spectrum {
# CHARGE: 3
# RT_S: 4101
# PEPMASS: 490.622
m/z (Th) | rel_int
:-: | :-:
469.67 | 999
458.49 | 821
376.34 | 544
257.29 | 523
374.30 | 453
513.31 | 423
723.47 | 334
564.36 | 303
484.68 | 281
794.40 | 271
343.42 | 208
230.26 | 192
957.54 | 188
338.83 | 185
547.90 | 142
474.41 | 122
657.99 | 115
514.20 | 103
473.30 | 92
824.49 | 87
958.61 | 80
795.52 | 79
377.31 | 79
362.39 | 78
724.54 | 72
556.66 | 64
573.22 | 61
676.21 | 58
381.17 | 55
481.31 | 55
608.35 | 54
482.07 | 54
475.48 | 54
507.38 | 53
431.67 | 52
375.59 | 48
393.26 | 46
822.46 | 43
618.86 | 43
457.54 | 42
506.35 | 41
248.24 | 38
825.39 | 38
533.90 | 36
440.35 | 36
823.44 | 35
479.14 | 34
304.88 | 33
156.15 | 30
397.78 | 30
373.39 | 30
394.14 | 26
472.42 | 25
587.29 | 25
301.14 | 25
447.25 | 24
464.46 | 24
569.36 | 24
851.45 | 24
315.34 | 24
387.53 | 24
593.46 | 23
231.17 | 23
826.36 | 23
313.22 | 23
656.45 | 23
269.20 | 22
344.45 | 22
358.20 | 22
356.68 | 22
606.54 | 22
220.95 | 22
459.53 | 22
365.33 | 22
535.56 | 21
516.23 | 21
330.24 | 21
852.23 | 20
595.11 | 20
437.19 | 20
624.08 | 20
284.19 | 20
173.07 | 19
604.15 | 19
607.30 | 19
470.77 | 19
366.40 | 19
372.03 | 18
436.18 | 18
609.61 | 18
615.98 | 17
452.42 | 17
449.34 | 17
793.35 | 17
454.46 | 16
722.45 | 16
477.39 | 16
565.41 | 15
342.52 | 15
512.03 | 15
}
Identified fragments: 376.34: y1 +K[TMT6plex]; 513.31: y2 +H; 257.29: y2 2+; 374.30: y4 2+ +AY; 564.36: y8 2+; 343.42: b1 +[TMT6plex]-L; 440.35: b2 +P; 608.35: b4 +PA; 723.47: b5 +D; 794.40: b6 +A; 957.54: b7 +Y; 547.90: b8 2+ +H; 458.49: y6-H2O 2+; 484.68: precursor-H2O 3+; 377.31: y1 isotope; 514.20: y2 isotope; 724.54: b5 isotope; 795.52: b6 isotope; 958.61: b7 isotope
Matches:
1. [TMT6plex]-LPPADAYHK[TMT6plex] (0.99)
Mods: a TMT 6/10/11-plex tag on the N-terminus and a TMT 6/10/11-plex tag on K9 | Chemical formula: C63[13C]8H110N14[15N]2O17 | Explained intensity: 56% | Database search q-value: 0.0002 | Protein match: Small nuclear ribonucleoprotein component (PAPYR_3939, A0ABQ8UKZ9) | Neutral mass: 1468.844 Da | Residues the ladder does not order: P3-A4

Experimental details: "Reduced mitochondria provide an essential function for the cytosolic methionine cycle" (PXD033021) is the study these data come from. Taxon: Paratrimastix pyriformis. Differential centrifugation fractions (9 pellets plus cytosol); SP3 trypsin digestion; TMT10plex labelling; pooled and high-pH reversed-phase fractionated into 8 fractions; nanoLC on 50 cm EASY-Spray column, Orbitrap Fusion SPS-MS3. Recorded for this sample: material: cells; tmt channels: differential centrifugation subcellular fractions (LOPIT). Protein digestion was performed with trypsin. The spectra come from Orbitrap Fusion, and fragmentation was by CID. Fragment m/z values are accurate only to about 0.5.